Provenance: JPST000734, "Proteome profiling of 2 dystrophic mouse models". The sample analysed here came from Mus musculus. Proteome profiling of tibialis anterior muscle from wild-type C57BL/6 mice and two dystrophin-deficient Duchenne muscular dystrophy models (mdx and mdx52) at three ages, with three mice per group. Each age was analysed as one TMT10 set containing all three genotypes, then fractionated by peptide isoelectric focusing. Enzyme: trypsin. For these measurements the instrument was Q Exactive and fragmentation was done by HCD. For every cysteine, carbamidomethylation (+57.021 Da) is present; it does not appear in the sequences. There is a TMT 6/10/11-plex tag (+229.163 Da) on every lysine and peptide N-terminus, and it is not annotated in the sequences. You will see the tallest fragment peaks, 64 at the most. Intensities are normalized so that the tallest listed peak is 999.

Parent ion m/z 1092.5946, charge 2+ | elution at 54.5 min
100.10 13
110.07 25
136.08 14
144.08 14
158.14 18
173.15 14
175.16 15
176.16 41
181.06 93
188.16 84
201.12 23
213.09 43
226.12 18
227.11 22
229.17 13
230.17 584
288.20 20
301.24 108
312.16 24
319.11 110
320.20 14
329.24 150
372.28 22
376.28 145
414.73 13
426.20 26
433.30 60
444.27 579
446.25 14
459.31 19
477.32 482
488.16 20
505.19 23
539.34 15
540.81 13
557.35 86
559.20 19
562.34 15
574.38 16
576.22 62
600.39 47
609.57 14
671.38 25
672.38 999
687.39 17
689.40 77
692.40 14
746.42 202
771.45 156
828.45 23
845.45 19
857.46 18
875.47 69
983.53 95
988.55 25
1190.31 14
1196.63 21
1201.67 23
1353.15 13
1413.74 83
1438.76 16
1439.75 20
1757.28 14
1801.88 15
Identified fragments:
mz,ion
213.09,internal PD
230.17,cleaved tag
301.24,a1+
312.16,internal DVP
329.24,b1+
376.28,y1+
426.20,internal PDVN
444.27,b2+
459.31,y2-H2O+
477.32,y2+
539.34,b3-H2O+
557.35,b3+
672.38,b4+
689.40,y4+
746.42,y5+
771.45,b5+
857.46,y6-H2O+
875.47,y6+
983.53,b7+
988.55,y7+
1196.63,b9+
1201.67,y9+
1413.74,y11+
1438.76,b11+
1439.75,b11+ 13C
Assignment: VDIDVPDVNIEGPDTK
Posterior probability: 99%
Mods: only the fixed ones; Chemical formula: C90[13C]8H160N20[15N]2O33; Theoretical neutral mass: 2183.1727 Da; Mass error: +0.9 ppm; Source protein: AHNAK nucleoprotein (Ahnak, E9Q616); Residues whose order the peaks leave open: P6-D7, V8-N9, P13-D14